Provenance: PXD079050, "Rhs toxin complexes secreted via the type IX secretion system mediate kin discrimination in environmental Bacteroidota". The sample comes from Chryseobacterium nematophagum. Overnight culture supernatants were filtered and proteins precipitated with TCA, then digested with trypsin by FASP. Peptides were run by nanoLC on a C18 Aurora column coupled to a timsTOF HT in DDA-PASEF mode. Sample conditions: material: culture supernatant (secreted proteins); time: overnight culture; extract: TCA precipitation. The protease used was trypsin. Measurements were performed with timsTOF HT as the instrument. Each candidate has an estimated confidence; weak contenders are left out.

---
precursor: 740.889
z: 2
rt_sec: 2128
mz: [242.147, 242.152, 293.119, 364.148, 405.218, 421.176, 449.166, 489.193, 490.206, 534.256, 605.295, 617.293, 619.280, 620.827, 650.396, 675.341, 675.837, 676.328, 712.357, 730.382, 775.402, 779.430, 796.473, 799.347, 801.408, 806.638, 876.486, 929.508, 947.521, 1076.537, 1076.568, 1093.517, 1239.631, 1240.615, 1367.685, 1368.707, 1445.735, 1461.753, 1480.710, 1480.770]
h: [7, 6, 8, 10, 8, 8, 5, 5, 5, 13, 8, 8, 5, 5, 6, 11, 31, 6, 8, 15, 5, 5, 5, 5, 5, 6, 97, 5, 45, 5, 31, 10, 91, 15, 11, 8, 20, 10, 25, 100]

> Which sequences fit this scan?
LQYEAPEFDKIK
Chance of being right: 99%

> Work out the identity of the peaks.
b2 (242.15), b3 (405.22), internal QYE (421.18), b4 (534.26), b5 (605.30), internal PEFDK (617.29), y5 (650.40), y11-H2O^2+ (675.34), y11-NH3^2+ (675.84), internal PEFDKI (730.38), y6 (779.43), y7 (876.49), y8-H2O (929.51), y8 (947.52), y9 (1076.57), y10 (1239.63), y11 (1367.69), precursor (1480.77)